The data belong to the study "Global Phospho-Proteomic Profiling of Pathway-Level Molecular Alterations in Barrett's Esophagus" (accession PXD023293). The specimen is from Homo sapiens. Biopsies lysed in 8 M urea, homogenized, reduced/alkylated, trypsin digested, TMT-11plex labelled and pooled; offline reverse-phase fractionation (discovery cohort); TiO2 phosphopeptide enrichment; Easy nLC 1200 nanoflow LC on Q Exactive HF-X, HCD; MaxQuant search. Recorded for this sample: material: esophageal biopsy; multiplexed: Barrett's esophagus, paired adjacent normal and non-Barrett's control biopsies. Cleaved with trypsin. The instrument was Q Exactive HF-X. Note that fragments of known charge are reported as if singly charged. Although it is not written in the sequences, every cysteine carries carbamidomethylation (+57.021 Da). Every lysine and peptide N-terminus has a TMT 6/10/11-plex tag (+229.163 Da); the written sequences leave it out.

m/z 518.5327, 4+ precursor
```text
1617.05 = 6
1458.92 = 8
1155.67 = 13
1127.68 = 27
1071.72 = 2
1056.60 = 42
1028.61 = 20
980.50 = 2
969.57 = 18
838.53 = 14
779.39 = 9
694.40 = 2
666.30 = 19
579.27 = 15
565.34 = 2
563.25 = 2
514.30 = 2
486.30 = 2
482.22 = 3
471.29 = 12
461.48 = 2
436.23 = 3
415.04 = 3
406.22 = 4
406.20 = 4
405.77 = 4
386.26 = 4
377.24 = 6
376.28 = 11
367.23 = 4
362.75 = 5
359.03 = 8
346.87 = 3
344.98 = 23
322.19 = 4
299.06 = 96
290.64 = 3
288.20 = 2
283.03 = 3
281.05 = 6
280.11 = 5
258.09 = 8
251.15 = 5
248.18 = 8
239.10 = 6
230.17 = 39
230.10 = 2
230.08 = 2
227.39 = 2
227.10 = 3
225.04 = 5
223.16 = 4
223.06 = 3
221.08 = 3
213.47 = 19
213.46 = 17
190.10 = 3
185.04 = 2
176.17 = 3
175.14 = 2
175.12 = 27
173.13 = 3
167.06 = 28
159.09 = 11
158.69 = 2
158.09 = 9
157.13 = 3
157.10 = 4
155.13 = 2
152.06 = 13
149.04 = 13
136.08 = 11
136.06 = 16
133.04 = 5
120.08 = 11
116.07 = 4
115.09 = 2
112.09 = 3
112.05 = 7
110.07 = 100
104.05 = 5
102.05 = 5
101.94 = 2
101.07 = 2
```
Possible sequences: {"HKNMSVHLSPCFR": 0.99}
Mods: only the fixed ones; Mass error: -0.2 ppm; Share of listed intensity explained: 46%; Bonds covered: 12 of 12; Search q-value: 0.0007; Organism: Homo sapiens
What each peak is: 110.07 immonium H | 1056.60 b5 | 230.17 tag ion | 1127.68 a6 | 175.12 y1 | 1028.61 a5 | 666.30 y5 | 969.57 b4 | 579.27 y4 | 838.53 b3 | 1155.67 b6 | 120.08 immonium F | 779.39 y6 | 158.09 y1-NH3 | 362.75 b2²⁺ | 104.05 immonium M | 133.04 immonium C(cam) | 367.23 b1 | 322.19 y2 | 112.09 immonium R-NH3 | 482.22 y3 | 694.40 b8-H2O²⁺